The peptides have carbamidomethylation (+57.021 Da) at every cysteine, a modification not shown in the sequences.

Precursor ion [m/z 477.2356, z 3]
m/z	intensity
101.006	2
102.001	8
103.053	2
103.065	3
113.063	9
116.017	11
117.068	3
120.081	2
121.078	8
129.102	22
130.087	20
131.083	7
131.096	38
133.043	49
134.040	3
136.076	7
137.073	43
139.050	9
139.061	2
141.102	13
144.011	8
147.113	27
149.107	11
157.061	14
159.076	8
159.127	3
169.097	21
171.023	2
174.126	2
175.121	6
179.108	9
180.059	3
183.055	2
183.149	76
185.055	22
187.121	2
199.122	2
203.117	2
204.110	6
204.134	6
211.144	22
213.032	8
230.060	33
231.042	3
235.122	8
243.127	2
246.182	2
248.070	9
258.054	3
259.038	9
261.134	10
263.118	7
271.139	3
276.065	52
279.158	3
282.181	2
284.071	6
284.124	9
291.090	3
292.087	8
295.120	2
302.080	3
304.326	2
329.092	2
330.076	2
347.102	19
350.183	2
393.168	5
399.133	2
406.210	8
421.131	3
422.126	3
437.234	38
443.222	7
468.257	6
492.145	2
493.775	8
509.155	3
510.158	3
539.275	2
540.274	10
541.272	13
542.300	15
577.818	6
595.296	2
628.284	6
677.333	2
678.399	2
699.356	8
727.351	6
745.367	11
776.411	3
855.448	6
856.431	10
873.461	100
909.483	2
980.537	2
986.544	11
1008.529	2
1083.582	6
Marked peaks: y1-H2O at 129.102, y1-NH3 at 130.087, a1 at 133.043, y1 at 147.113, y2 at 246.182, a2 at 248.070, b2-H2O at 258.054, b2 at 276.065, internal APL at 282.181, internal DAP at 284.124, b3-H2O at 329.092, b3 at 347.102, y3 at 406.210, y7++ at 437.234, internal PVRD at 468.257, y8++ at 493.775, y9++ at 542.300, y10++ at 577.818, internal PVRDC at 628.284, y5 at 677.333, internal PVRDCV at 727.351, y6 at 776.411, y7-H2O at 855.448, y7-NH3 at 856.431, y7 at 873.461, y8 at 986.544
Proposed sequence: CDAPLPVRDCVK (99%)
Modifications: only the fixed ones | Elemental formula: C59H100N18O19S2 | Calculated monoisotopic mass: 1428.6854 Da | Error: -0.3 ppm | Intensity explained: 42% | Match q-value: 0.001 | Observed mass: 1428.685 Da

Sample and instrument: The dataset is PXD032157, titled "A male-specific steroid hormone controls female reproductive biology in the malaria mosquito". This one is from Anopheles gambiae str. PEST. Sample conditions: material: female atrium (lower reproductive tract); treatment: mated to unlabelled male; time: 24 hours post-mating; extract: pellet (insoluble fraction). Peptides were produced with trypsin as the protease. Instrument used: Q Exactive HF. Fragmentation used: HCD.